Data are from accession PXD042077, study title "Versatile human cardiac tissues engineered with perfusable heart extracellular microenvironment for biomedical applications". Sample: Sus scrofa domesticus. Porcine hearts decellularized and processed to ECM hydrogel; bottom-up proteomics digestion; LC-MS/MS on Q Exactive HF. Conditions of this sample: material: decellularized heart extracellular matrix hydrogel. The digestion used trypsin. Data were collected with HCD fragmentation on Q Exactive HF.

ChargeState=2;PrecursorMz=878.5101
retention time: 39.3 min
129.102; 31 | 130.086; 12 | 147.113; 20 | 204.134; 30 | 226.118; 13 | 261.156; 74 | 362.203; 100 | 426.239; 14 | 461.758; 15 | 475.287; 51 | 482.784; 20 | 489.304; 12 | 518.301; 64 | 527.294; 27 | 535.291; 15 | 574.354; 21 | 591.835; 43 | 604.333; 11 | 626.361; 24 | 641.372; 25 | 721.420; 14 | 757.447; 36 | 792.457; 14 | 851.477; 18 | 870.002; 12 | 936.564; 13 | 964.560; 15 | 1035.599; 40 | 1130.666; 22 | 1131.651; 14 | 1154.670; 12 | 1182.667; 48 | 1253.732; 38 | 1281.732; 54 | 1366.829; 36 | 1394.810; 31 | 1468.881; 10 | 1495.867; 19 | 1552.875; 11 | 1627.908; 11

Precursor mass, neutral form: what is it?
Mass (neutral) 1755.006 Da, computed as (m/z − 1.00728) × 2.

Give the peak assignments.
147.11  y(1)
204.13  y(2)
261.16  y(3)
362.20  y(4)
475.29  y(5)
574.35  y(6)
721.42  y(7)
792.46  y(8)
1130.67  y(11)
757.45  y(14)++
527.29  b(4)
626.36  b(5)
851.48  b(7)
964.56  b(8)
482.78  b(8)++
1035.60  b(9)
518.30  b(9)++
1182.67  b(10)
591.84  b(10)++
1281.73  b(11)
641.37  b(11)++
1394.81  b(12)
1495.87  b(13)
1552.88  b(14)
129.10  y(1)-H2O
130.09  y(1)-NH3
936.56  a(8)
1154.67  a(10)
1253.73  a(11)
1366.83  a(12)
870.00  prec-NH3++
226.12  PQ internal

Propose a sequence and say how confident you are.
LEQRVPQIAFVITGGK [very strong]

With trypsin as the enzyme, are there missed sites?
Cleavage was missed after R4, for a total of 1.

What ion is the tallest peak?
What appears at m/z 362.203 is y(4), namely the last 4 residues (TGGK), charge 1+.

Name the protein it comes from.
Collagen alpha-3(VI) chain (COL6A3, A0A8D0XST9), residues 1738 to 1753 (not unique: other genes encoding it, 96).

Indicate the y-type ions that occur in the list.
y1, y2, y3, y4, y5, y6, y7, y8, y11 and y14.